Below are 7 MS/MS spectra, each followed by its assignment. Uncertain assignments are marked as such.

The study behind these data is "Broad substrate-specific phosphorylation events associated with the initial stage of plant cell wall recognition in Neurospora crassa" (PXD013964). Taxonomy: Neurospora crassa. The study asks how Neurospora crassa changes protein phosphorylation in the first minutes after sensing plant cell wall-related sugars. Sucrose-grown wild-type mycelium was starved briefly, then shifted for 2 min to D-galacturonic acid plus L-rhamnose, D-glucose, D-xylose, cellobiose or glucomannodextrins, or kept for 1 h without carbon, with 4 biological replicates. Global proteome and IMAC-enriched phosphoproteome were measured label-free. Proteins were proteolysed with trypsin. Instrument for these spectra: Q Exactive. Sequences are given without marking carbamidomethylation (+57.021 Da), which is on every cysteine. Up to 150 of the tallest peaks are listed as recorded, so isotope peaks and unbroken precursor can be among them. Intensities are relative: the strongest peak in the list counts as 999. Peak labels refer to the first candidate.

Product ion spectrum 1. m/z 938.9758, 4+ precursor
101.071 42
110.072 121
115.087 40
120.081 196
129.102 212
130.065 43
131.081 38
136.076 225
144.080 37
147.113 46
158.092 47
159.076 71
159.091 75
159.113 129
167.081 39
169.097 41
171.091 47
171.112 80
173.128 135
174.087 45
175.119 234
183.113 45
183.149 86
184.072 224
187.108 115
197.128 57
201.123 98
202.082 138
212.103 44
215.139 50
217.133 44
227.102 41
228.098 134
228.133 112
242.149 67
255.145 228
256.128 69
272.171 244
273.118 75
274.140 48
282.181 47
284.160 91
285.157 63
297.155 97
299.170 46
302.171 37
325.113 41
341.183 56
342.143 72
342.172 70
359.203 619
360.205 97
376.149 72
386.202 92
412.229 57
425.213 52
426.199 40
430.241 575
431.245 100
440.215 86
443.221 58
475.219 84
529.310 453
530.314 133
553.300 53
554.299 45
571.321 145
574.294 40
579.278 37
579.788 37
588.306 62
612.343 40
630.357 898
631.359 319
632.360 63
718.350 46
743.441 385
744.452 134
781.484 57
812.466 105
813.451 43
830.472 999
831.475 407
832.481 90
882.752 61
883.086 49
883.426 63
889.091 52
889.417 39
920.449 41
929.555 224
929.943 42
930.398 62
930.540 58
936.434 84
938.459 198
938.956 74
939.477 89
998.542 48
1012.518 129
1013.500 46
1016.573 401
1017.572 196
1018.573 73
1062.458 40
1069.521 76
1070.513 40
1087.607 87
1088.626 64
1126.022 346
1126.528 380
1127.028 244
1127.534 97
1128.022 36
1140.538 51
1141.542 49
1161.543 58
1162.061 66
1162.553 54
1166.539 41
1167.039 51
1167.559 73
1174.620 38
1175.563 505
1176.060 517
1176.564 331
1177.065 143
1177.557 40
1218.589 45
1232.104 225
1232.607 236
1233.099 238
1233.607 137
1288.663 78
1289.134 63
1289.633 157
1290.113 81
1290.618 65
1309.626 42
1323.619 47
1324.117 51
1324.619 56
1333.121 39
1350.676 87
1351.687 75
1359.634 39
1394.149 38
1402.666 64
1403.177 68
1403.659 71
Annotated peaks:
m/z 175.119: y1 +R
m/z 272.171: y2 +P
m/z 359.203: y3 +S
m/z 430.241: y4 +A
m/z 529.310: y5 +V
m/z 630.357: y6 +T
m/z 743.441: y7 +L
m/z 830.472: y8 +S
m/z 929.555: y9 +V
m/z 1016.573: y10 +S
m/z 1087.607: y11 +A
m/z 171.112: b2 +LG
m/z 285.157: b3 +N
m/z 386.202: b4 +T
m/z 443.221: b5 +G
m/z 571.321: b6 +K
m/z 1012.518: b10
m/z 1288.663: b12 +YL
m/z 1126.022: b20++
m/z 1232.104: b22++ +VL
m/z 1289.134: b23++ +N
m/z 158.092: y1-NH3
m/z 255.145: y2-NH3
m/z 342.172: y3-NH3
m/z 412.229: y4-H2O
m/z 612.343: y6-H2O
m/z 812.466: y8-H2O
m/z 813.451: y8-NH3
m/z 425.213: b5-H2O
m/z 426.199: b5-NH3
m/z 553.300: b6-H2O
m/z 579.788: b11-NH3++
m/z 929.943: b17-NH3++
m/z 1166.539: b21-H2O++
m/z 1323.619: b24-H2O++
m/z 1359.634: b25-NH3++
m/z 1402.666: b26-H2O++
m/z 131.081: internal-TG-CO
m/z 159.076: internal-TG
m/z 159.113: internal-SV-CO
m/z 169.097: internal-SV-H2O
m/z 173.128: internal-LS-CO
m/z 174.087: internal-NS-CO
m/z 183.113: internal-LS-H2O
m/z 184.072: internal-NS-H2O
m/z 187.108: internal-SV
m/z 197.128: internal-LT-H2O
m/z 201.123: internal-LS
m/z 202.082: internal-NS
m/z 215.139: internal-LT
m/z 228.133: internal-LN
m/z 256.128: internal-PTG
m/z 273.118: internal-GNT
m/z 274.140: internal-SVS
m/z 284.160: internal-SLT-H2O
m/z 302.171: internal-SLT
m/z 376.149: internal-PYD
m/z 475.219: internal-PYDV
m/z 588.306: internal-PYDVL
m/z 110.072: immonium H
m/z 120.081: immonium F
m/z 136.076: immonium Y
m/z 159.091: immonium W
m/z 360.205: y3 13C
m/z 431.245: y4 13C
m/z 530.314: y5 13C
m/z 554.299: b6-H2O 13C
m/z 631.359: y6 13C
m/z 632.360: y6 13C2
m/z 831.475: y8 13C
m/z 832.481: y8 13C2
m/z 1017.572: y10 13C
m/z 1018.573: y10 13C2
m/z 1126.528: b20++ 13C
m/z 1127.028: b20++ 13C2
m/z 1127.534: b20++ 13C3
m/z 1167.039: b21-H2O++ 13C
m/z 1232.607: b22++ 13C
m/z 1233.099: b22++ 13C2
m/z 1233.607: b22++ 13C3
m/z 1289.633: b23++ 13C
m/z 1324.117: b24-H2O++ 13C
m/z 1324.619: b24-H2O++ 13C2
m/z 1403.177: b26-H2O++ 13C
Suggested sequence: LGNTGKPTGWYLSEFSHPYDVLNSASVSLTVASPR at M+2
Est. probability: 80%
Also possible: LGNTGKPTGWYLSEFSHPYDVLN(+0.98)SASVSLTVASPR at M+1 (confidence 20%)

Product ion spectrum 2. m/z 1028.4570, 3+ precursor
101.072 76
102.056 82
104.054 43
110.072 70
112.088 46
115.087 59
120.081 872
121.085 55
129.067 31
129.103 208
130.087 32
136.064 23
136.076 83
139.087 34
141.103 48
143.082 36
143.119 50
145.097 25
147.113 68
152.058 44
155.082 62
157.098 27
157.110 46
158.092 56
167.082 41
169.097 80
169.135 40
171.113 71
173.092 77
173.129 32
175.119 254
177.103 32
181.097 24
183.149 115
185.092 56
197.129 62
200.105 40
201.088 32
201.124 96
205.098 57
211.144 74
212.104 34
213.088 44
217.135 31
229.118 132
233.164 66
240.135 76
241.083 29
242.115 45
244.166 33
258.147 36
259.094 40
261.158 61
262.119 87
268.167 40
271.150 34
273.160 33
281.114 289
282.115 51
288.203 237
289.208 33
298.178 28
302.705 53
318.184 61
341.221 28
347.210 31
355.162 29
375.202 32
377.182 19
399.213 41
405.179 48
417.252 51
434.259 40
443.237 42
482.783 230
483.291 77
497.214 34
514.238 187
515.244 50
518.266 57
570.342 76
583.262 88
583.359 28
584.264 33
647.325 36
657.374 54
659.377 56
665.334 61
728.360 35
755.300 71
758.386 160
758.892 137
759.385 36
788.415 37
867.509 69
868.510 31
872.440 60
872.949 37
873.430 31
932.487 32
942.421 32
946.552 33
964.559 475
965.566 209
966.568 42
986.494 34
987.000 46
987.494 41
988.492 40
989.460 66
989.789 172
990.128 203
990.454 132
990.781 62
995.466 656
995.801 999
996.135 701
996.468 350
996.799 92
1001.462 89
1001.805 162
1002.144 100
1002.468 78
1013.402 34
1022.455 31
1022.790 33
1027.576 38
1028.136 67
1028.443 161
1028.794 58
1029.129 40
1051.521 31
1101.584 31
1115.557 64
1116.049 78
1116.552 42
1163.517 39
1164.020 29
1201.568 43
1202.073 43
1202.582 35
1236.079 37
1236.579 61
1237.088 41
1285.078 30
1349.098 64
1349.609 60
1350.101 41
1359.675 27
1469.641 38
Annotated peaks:
m/z 175.119: y1 +R
m/z 288.203: y2 +L
m/z 417.252: y3 +E
m/z 659.377: y5 +LE
m/z 788.415: y6 +E
m/z 1101.584: y9 +LAE
m/z 1359.675: y11 +EE
m/z 758.386: y12++ +R
m/z 872.440: y14++ +LD
m/z 986.494: y16++ +VE
m/z 1115.557: y18++ +EE
m/z 1201.568: y20++ +GD
m/z 1285.078: y21++ +S(+79.97)
m/z 271.150: b2 +RN
m/z 399.213: b3 +Q
m/z 200.105: b3++
m/z 514.238: b4 +D
m/z 157.110: y1-H2O
m/z 158.092: y1-NH3
m/z 1236.079: y21-H3PO4++
m/z 497.214: b4-NH3
m/z 583.262: b5-H3PO4
m/z 755.300: b7-H3PO4
m/z 1013.402: b9-H3PO4
m/z 1469.641: b13-H3PO4
m/z 942.421: b16-H3PO4++
m/z 1163.517: b20-H3PO4++
m/z 1349.098: b23-H3PO4++
m/z 995.466: p-H3PO4+++
m/z 1022.455: p-NH3+++
m/z 101.072: immonium Q
m/z 102.056: immonium E
m/z 112.088: immonium R-NH3
m/z 289.208: y2 13C
m/z 515.244: b4 13C
m/z 584.264: b5-H3PO4 13C
m/z 758.892: y12++ 13C
m/z 872.949: y14++ 13C
m/z 987.000: y16++ 13C
m/z 987.494: y16++ 13C2
m/z 995.801: p-H3PO4+++ 13C
m/z 996.135: p-H3PO4+++ 13C2
m/z 996.468: p-H3PO4+++ 13C3
m/z 1022.790: p-NH3+++ 13C
m/z 1116.049: y18++ 13C
m/z 1116.552: y18++ 13C2
m/z 1164.020: b20-H3PO4++ 13C
m/z 1202.073: y20++ 13C
m/z 1202.582: y20++ 13C2
m/z 1236.579: y21-H3PO4++ 13C
m/z 1237.088: y21-H3PO4++ 13C2
m/z 1349.609: b23-H3PO4++ 13C
m/z 1350.101: b23-H3PO4++ 13C2
Suggested sequence: RNQDS(+79.97)GDEEVELDREELAEELEELR at M+1
Est. probability: 99%

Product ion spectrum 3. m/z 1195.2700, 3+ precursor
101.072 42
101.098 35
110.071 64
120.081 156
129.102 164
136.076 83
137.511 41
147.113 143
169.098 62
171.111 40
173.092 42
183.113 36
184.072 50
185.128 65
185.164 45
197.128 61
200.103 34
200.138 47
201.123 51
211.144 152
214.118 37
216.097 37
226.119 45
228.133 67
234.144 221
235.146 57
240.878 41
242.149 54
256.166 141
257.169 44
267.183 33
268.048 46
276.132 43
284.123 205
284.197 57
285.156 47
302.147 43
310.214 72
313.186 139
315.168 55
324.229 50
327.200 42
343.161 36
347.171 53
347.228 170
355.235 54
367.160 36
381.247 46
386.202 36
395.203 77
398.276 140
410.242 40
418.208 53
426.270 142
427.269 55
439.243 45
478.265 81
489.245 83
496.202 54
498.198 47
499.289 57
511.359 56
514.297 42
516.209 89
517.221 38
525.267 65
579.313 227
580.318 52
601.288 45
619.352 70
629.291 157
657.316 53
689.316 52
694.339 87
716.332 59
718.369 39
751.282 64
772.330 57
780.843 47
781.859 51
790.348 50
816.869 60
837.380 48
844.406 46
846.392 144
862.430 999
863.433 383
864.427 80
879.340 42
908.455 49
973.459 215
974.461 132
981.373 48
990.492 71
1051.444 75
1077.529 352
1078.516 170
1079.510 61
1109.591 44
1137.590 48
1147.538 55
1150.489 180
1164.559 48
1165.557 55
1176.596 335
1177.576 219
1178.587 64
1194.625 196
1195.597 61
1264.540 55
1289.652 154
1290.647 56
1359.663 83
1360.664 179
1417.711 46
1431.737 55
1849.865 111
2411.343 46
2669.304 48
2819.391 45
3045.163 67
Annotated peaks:
m/z 147.113: y1 +K
m/z 234.144: y2 +S
m/z 347.228: y3 +L
m/z 478.265: y4 +M
m/z 579.313: y5 +T
m/z 694.339: y6 +D
m/z 862.430: y8 +PA
m/z 990.492: y9 +Q
m/z 1077.529: y10 +S
m/z 1176.596: y11 +V
m/z 1289.652: y12 +I
m/z 1431.737: y14 +AA
m/z 751.282: b7
m/z 879.340: b8 +Q
m/z 1051.444: b10 +TA
m/z 1150.489: b11 +V
m/z 1264.540: b12 +N
m/z 689.316: b13++ +L
m/z 846.392: b17++
m/z 1360.664: b28++
m/z 129.102: y1-H2O
m/z 844.406: y8-H2O
m/z 973.459: y9-NH3
m/z 226.119: b2-H2O
m/z 517.221: b10-H2O++
m/z 780.843: b16-H2O++
m/z 837.380: b17-H2O++
m/z 169.098: internal-PA
m/z 171.111: internal-AV
m/z 173.092: internal-TA
m/z 183.113: internal-LS-H2O
m/z 185.128: internal-IA
m/z 200.103: internal-AQ
m/z 200.138: internal-NL-CO
m/z 201.123: internal-LS
m/z 214.118: internal-VN
m/z 216.097: internal-SQ
m/z 228.133: internal-NL
m/z 242.149: internal-IAG
m/z 256.166: internal-AAI
m/z 276.132: internal-AGF
m/z 284.123: internal-PAD
m/z 284.197: internal-GLI
m/z 285.156: internal-AVN
m/z 327.200: internal-VNL
m/z 347.171: internal-AGFA
m/z 386.202: internal-TAVN
m/z 516.209: internal-PADTM
m/z 629.291: internal-PADTML
m/z 120.081: immonium F
m/z 235.146: y2 13C
m/z 257.169: internal-AAI 13C
m/z 580.318: y5 13C
m/z 863.433: y8 13C
m/z 974.461: y9-NH3 13C
m/z 1290.647: y12 13C
Suggested sequence: KDM(+15.99)SDSAQTAVNLGSGLIAGFAAAIVSQPADTMLSK at M+2
Est. probability: 99%

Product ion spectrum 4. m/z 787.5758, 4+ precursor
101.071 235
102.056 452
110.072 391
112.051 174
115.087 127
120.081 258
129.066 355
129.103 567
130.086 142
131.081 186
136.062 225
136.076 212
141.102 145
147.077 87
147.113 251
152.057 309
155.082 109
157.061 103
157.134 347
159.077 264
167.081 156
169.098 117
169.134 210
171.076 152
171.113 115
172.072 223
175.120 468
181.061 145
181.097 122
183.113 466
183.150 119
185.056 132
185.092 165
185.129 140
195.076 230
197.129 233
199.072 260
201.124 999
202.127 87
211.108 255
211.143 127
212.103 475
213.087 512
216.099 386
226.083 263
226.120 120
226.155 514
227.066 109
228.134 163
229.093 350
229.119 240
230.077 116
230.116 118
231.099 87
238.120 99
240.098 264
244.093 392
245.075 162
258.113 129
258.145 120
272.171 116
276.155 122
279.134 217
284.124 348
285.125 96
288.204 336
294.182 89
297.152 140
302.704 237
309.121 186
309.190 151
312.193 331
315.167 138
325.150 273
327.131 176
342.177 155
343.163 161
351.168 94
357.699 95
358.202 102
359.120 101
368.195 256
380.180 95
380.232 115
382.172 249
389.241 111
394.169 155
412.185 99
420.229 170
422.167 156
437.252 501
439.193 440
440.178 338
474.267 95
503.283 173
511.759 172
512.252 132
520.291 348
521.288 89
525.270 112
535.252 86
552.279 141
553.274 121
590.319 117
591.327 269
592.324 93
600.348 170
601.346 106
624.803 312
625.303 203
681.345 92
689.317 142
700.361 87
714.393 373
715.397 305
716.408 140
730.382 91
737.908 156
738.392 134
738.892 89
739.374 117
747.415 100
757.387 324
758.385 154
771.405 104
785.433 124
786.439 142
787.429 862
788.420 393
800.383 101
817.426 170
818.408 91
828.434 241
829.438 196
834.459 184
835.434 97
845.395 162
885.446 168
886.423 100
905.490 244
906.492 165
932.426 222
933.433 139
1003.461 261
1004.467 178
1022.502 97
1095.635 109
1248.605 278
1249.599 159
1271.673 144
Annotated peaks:
m/z 175.120: y1 +R
m/z 288.204: y2 +I
m/z 474.267: y4 +GE
m/z 700.361: y6 +PE
m/z 757.387: y7 +G
m/z 885.446: y8 +Q
m/z 1022.502: y9 +H
m/z 511.759: y9++
m/z 1248.605: y11 +PE
m/z 624.803: y11++
m/z 681.345: y12++ +L
m/z 244.093: b2 +NE
m/z 359.120: b3 +D
m/z 342.177: y6-NH3++
m/z 739.374: y7-H2O
m/z 226.083: b2-H2O
m/z 227.066: b2-NH3
m/z 216.099: a2
m/z 101.071: immonium Q
m/z 102.056: immonium E
m/z 110.072: immonium H
m/z 625.303: y11++ 13C
m/z 758.385: y7 13C
m/z 1249.599: y11 13C
Suggested sequence: NEDQEGS(+79.97)VHS(+79.97)AEDVQLPEHQGPEGEIR at M+1
Est. probability: 90%

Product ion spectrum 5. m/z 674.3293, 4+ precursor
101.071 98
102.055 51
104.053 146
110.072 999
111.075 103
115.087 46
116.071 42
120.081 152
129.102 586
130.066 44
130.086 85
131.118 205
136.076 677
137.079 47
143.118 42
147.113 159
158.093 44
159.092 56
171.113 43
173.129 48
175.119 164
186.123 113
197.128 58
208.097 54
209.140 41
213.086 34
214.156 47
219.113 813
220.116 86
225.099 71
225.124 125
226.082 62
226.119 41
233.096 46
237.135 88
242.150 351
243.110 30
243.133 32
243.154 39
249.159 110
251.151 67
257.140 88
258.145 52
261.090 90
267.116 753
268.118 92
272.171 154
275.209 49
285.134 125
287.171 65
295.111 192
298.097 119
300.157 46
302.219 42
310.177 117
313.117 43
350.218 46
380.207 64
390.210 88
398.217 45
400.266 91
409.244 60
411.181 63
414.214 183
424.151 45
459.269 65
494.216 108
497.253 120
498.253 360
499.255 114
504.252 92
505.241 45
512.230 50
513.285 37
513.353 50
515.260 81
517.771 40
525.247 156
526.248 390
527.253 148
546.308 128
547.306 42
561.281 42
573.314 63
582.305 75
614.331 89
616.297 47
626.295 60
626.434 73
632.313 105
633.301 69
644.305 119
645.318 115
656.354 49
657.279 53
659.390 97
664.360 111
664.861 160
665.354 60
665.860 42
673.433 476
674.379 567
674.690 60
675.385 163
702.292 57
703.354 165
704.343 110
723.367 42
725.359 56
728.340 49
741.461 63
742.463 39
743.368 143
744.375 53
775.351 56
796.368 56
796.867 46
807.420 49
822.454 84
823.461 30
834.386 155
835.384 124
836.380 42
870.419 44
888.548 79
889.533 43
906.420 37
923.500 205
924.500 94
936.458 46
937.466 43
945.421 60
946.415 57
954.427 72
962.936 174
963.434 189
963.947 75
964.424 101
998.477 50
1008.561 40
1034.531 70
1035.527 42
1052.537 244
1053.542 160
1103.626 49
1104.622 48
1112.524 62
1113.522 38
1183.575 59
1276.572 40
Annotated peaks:
m/z 147.113: y1 +K
m/z 275.209: y2 +K
m/z 582.305: y4 +CF
m/z 998.477: y8
m/z 1112.524: y9 +N
m/z 962.936: y17++
m/z 242.150: b2 +IQ
m/z 129.102: y1-H2O
m/z 130.086: y1-NH3
m/z 954.427: y17-NH3++
m/z 225.124: b2-NH3
m/z 214.156: a2
m/z 287.171: internal-TGK
m/z 101.071: immonium Q
m/z 104.053: immonium M
m/z 110.072: immonium H
m/z 120.081: immonium F
m/z 136.076: immonium Y
m/z 111.075: immonium H 13C
m/z 137.079: immonium Y 13C
m/z 243.154: b2 13C
m/z 963.434: y17++ 13C
m/z 1113.522: y9 13C
Suggested sequence: IQLQ(+0.98)TGKPTAGADHYNGMLDCFKK
Est. probability: 50%
Also possible: IQLQTGKPTAGADHYNGMLDCFKK at M+1 (confidence 35%); something unlisted (confidence 15%)

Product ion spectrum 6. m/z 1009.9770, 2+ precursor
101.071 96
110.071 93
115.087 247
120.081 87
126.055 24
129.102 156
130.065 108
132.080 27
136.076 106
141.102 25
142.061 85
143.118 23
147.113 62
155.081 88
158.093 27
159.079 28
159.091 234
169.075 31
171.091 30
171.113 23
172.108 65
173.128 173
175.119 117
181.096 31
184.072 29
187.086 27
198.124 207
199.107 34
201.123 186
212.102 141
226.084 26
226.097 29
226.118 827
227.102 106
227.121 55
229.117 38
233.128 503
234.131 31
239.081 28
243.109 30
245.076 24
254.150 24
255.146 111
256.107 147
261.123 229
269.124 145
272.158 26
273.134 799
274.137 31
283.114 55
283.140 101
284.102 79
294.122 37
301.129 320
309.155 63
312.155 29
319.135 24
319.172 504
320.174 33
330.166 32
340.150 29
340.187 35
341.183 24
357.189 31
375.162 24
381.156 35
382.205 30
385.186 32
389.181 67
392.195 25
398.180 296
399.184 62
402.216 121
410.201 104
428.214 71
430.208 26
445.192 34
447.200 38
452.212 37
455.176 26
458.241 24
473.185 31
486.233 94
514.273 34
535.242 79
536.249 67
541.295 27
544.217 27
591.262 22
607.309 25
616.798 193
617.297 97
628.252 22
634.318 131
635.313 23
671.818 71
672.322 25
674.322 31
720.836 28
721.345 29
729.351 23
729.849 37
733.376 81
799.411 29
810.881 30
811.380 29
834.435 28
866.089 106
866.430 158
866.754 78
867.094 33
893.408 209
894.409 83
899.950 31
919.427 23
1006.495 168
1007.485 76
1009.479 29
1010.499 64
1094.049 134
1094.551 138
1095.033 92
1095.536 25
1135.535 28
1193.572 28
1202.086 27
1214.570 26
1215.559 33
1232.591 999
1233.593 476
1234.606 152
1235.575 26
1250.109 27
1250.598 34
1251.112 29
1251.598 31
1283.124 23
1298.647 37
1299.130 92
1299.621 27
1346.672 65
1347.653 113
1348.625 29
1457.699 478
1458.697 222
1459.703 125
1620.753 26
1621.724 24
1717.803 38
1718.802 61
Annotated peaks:
m/z 175.119: y1 +R
m/z 319.172: y3 +GS
m/z 535.242: y5 +TD
m/z 634.318: y6 +V
m/z 733.376: y7 +V
m/z 893.408: y8 +C
m/z 1006.495: y9 +I
m/z 1135.535: y10 +E
m/z 1232.591: y11 +P
m/z 616.798: y11++
m/z 1457.699: y13 +PQ
m/z 729.351: y13++
m/z 1620.753: y14 +Y
m/z 810.881: y14++
m/z 1717.803: y15 +P
m/z 301.129: b2 +NW
m/z 398.180: b3 +P
m/z 158.093: y1-NH3
m/z 1214.570: y11-H2O
m/z 1215.559: y11-NH3
m/z 671.818: y12-H2O++
m/z 720.836: y13-NH3++
m/z 283.114: b2-H2O
m/z 284.102: b2-NH3
m/z 381.156: b3-NH3
m/z 544.217: b4-NH3
m/z 273.134: a2
m/z 173.128: internal-VT-CO
m/z 198.124: internal-PQ-CO
m/z 199.107: internal-PE-CO
m/z 201.123: internal-VT
m/z 226.118: internal-PQ
m/z 227.102: internal-PE
m/z 233.128: internal-PY-CO
m/z 261.123: internal-PY
m/z 340.187: internal-PEI
m/z 389.181: internal-YPQ
m/z 447.200: internal-WPY
m/z 452.212: internal-PQPE
m/z 486.233: internal-PYPQ
m/z 101.071: immonium Q
m/z 136.076: immonium Y
m/z 159.091: immonium W
m/z 227.121: internal-PQ 13C
m/z 234.131: internal-PY-CO 13C
m/z 274.137: a2 13C
m/z 320.174: y3 13C
m/z 399.184: b3 13C
m/z 536.249: y5 13C
m/z 617.297: y11++ 13C
m/z 672.322: y12-H2O++ 13C
m/z 729.849: y13++ 13C
m/z 811.380: y14++ 13C
m/z 894.409: y8 13C
m/z 1233.593: y11 13C
m/z 1234.606: y11 13C2
m/z 1458.697: y13 13C
m/z 1459.703: y13 13C2
m/z 1718.802: y15 13C
Suggested sequence: NWPYPQPEICVVTDGSR at M+1
Est. probability: 99%

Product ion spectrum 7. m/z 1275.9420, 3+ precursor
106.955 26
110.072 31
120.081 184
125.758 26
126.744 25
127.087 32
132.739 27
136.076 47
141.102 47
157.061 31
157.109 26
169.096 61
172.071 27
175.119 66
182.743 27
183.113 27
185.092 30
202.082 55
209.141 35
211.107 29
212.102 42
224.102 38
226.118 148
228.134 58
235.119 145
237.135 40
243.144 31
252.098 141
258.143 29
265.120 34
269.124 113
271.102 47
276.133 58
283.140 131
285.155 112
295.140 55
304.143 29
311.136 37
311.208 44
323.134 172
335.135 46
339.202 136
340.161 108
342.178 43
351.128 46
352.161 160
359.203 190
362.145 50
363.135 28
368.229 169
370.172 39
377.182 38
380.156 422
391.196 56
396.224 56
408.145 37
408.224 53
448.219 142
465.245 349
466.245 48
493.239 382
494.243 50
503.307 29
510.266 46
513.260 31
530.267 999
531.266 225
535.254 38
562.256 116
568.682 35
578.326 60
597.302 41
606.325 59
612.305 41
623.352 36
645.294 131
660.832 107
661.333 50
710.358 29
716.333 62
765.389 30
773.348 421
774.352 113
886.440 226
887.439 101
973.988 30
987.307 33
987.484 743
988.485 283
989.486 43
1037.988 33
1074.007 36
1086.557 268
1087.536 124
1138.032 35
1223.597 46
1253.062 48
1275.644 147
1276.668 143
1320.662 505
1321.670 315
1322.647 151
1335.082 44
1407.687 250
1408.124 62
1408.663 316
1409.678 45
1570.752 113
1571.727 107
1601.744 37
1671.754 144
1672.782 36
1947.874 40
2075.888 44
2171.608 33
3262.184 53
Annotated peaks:
m/z 175.119: y1 +R
m/z 359.203: y3 +PS
m/z 530.267: y5 +GN
m/z 645.294: y6 +D
m/z 716.333: y7 +A
m/z 773.348: y8 +G
m/z 886.440: y9 +L
m/z 987.484: y10 +T
m/z 1086.557: y11 +V
m/z 1223.597: y12 +H
m/z 612.305: y12++
m/z 660.832: y13++ +P
m/z 1407.687: y14 +S
m/z 1570.752: y15 +Y
m/z 973.988: y18++ +FQT
m/z 1037.988: y20++ +GA
m/z 1138.032: y22++ +EA
m/z 1253.062: y24++ +N(+0.98)D
m/z 1408.124: y26++ +FY
m/z 1601.744: y30++
m/z 228.134: b2 +IN
m/z 285.155: b3 +G
m/z 510.266: b6 +PAG
m/z 623.352: b7 +L
m/z 1320.662: b13
m/z 157.109: y1-H2O
m/z 342.178: y3-NH3
m/z 211.107: b2-NH3
m/z 493.239: b6-NH3
m/z 606.325: b7-NH3
m/z 141.102: internal-PA-CO
m/z 169.096: internal-PA
m/z 172.071: internal-NG
m/z 185.092: internal-SP
m/z 202.082: internal-SN
m/z 209.141: internal-HV-CO
m/z 212.102: internal-NP
m/z 226.118: internal-GPA
m/z 235.119: internal-PH
m/z 237.135: internal-HV
m/z 258.143: internal-GLS
m/z 265.120: internal-TY
m/z 269.124: internal-NGP
m/z 276.133: internal-FQ
m/z 283.140: internal-GPAG
m/z 311.136: internal-FY
m/z 339.202: internal-PAGL
m/z 340.161: internal-NGPA
m/z 377.182: internal-FQT
m/z 448.219: internal-NSVF
m/z 110.072: immonium H
m/z 120.081: immonium F
m/z 136.076: immonium Y
m/z 494.243: b6-NH3 13C
m/z 531.266: y5 13C
m/z 661.333: y13++ 13C
m/z 774.352: y8 13C
m/z 887.439: y9 13C
m/z 988.485: y10 13C
m/z 989.486: y10 13C2
m/z 1321.670: b13 13C
Suggested sequence: INGPAGLSNSVFYN(+0.98)DEAGAFQTYSPHVTLGADGNPSR at M+1
Est. probability: 75%
Also possible: INGPAGLSNSVFYNDEAGAFQ(+0.98)TYSPHVTLGADGNPSR at M+1 (confidence 10%); something unlisted (confidence 15%)